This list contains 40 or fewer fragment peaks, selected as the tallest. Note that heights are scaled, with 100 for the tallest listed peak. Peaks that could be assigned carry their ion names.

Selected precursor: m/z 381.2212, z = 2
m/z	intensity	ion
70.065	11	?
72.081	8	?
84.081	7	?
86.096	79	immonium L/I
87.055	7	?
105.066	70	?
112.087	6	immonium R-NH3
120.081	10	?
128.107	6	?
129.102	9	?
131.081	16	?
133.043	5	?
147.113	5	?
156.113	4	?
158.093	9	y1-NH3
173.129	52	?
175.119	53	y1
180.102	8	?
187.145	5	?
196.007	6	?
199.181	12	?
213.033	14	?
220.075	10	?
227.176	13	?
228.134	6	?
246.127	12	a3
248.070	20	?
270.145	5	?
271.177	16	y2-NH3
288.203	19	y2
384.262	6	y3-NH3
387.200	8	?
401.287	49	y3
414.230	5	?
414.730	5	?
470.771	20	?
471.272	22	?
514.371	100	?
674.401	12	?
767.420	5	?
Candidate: MAASILR
Probability: 0.85
Competing matches: anything else, probability 0.15
Modifications: none
Elemental formula: C32H60N10O9S
Theoretical neutral mass: 760.4265 Da
Explained intensity: 34%
Backbone bonds with an ion: 3 of 6
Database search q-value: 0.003
Source protein: Succinate--CoA ligase [ADP-forming] subunit alpha, mitochondrial (SCSA, A0A125YS60)
Species: Toxoplasma gondii

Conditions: The biological material was derived from Toxoplasma gondii ME49. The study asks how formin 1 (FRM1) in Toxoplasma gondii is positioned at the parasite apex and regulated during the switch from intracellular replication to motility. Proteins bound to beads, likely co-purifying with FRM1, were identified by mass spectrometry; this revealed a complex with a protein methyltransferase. Sample conditions: strain: ME49; extract: in-gel tryptic digest. The peptides result from digestion with trypsin. MS instrument: Orbitrap Eclipse.